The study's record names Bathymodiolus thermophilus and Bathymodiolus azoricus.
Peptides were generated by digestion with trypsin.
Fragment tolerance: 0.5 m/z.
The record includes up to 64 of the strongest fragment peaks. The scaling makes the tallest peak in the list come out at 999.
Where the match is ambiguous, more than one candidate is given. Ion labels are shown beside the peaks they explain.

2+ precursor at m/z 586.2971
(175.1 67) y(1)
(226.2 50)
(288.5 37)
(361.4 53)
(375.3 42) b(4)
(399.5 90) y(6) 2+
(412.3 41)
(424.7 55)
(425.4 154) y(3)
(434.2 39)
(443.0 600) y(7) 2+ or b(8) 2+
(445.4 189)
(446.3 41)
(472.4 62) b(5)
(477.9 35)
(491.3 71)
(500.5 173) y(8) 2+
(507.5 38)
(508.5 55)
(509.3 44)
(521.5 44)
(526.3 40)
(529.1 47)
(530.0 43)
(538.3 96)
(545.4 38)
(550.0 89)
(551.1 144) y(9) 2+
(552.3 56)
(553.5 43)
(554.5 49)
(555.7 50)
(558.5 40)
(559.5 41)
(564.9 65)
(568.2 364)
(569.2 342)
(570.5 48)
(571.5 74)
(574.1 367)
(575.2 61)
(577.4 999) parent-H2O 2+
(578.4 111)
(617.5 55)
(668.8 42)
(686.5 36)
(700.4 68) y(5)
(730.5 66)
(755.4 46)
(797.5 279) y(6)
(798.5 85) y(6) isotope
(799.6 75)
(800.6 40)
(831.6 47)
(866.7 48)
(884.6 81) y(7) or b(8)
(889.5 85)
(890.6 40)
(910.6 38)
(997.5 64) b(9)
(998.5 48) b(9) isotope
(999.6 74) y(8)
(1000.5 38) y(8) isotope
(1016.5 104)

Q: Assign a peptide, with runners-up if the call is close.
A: ATDSPFQHIR (99%)